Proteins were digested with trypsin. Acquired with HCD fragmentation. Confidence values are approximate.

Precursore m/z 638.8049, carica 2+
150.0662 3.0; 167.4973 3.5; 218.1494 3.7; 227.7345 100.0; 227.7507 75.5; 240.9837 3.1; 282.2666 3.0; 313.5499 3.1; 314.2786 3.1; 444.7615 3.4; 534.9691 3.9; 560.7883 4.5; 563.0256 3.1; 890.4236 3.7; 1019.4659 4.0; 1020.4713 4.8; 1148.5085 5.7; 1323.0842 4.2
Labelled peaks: 1148.5085 [y11] | 1020.4713 [y10 13C] | 1019.4659 [y10] | 218.1494 [y2] | 890.4236 [y9]
What it could be:
1. KEESAGEEQAAK - very likely
Modified residues: none; Chemical formula: C51H85N15O23; Calculated mass: 1275.5943 Da; Matched intensity: 9%; Backbone bonds with an ion: 4 of 11; Measured neutral mass: 1275.595 Da; Residues whose order the peaks leave open: S4-A10, A11-K12